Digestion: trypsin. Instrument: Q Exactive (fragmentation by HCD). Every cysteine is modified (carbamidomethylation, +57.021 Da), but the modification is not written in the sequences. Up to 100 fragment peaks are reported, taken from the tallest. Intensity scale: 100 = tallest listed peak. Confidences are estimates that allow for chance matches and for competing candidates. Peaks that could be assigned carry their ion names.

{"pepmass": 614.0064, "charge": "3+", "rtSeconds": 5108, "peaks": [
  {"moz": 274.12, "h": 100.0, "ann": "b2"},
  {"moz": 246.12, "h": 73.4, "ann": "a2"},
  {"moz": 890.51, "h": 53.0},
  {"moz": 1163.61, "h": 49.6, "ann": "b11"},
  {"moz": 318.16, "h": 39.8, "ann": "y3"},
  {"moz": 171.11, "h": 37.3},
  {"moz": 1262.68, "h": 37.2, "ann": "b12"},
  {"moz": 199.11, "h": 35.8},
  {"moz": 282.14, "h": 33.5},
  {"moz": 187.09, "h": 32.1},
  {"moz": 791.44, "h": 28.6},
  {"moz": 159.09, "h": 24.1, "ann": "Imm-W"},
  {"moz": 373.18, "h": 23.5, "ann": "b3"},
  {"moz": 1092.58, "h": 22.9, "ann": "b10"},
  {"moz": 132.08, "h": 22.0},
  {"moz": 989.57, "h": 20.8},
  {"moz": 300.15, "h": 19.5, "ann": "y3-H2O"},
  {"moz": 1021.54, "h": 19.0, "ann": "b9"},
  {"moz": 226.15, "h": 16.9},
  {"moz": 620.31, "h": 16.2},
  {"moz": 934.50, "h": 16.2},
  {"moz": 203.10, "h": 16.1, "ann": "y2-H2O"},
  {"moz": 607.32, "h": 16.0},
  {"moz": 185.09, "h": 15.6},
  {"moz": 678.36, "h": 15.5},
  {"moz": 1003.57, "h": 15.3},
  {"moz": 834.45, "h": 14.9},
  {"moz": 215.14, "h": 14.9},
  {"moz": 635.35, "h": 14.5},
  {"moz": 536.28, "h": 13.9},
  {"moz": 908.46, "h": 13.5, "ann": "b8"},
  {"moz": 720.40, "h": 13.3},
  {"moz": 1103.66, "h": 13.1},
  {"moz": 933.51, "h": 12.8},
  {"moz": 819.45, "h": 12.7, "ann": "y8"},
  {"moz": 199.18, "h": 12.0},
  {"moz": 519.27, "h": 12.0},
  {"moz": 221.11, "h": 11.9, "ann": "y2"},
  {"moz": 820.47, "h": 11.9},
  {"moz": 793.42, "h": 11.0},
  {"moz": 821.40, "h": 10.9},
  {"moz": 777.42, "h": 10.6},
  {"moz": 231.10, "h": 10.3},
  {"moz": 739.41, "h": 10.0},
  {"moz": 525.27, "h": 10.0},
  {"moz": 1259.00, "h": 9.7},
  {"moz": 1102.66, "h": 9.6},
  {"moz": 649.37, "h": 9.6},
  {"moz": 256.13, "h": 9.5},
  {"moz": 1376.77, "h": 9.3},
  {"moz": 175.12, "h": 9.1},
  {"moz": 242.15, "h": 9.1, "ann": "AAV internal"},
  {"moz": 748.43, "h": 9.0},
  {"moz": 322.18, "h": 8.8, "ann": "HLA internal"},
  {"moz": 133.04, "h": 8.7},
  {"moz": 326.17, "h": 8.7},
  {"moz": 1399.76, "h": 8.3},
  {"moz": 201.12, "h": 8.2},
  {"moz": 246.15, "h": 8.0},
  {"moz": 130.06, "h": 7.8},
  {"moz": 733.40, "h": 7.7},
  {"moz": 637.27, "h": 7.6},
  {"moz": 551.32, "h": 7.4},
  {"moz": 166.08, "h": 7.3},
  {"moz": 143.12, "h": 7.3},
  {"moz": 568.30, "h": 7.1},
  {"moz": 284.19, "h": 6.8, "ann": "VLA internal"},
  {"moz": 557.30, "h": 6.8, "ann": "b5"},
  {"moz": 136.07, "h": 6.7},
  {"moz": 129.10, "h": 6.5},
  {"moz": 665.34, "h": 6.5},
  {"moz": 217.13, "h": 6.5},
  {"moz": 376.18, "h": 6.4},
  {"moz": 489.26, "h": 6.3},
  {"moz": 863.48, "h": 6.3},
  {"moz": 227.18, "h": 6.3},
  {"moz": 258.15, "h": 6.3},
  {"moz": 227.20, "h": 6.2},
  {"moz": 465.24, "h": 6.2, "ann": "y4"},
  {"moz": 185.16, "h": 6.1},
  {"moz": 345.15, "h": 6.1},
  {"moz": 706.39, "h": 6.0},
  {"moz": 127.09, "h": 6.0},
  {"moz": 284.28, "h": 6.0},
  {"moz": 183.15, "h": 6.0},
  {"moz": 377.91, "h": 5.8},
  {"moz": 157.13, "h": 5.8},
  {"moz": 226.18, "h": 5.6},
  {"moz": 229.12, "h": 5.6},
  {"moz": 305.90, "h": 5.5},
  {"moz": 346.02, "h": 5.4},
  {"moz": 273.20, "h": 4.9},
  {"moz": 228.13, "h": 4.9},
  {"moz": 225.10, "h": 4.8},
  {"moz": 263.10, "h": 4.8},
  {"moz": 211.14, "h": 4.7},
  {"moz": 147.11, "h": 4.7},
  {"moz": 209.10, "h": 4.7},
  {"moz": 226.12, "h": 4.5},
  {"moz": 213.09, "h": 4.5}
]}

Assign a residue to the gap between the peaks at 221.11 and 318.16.
With a residue mass of 97.05, proline (P) matches the gap of 97.05.

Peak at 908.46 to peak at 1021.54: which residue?
It works out to 113.08, which fits leucine or isoleucine (L/I) (residue mass 113.08).

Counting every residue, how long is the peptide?
Residue count: 17.

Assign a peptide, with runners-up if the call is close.
SWVLAVDHLAAVLFPTT, 99%

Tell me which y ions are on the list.
y2, y3, y4 and y8.